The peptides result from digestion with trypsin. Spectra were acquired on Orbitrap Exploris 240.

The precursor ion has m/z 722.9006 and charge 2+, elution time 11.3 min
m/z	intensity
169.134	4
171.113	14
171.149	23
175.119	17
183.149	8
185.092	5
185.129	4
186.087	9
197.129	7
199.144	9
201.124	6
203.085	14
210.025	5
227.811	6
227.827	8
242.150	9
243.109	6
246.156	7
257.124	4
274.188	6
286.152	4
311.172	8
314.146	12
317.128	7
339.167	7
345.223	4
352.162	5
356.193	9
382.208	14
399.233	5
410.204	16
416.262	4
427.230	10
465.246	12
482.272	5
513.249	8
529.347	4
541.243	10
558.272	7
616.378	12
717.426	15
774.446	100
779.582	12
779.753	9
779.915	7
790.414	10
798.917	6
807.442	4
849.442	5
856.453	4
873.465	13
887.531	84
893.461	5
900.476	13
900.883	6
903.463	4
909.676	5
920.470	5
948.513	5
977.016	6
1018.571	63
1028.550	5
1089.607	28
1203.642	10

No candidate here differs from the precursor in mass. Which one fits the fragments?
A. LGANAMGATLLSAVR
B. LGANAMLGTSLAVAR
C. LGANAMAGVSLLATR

Candidate B. Looking at matched b and y ions, we get 13 for A, 17 for B and 10 for C.

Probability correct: 99%
Explained peaks:
b2: 171.113
y1: 175.119
int LA: 185.129
int AN: 186.087
int SL: 201.124
int AM: 203.085
b3: 242.150
int GAN: 243.109
y2: 246.156
int ANA: 257.124
int GANA: 314.146
int NAM: 317.128
b4-NH3: 339.167
y3: 345.223
b4: 356.193
y4-NH3: 399.233
b5-NH3: 410.204
y4: 416.262
b5: 427.230
y5: 529.347
b6-NH3: 541.243
b6: 558.272
y6: 616.378
y7: 717.426
y8: 774.446
y9: 887.531
y10: 1018.571
y11: 1089.607
y12: 1203.642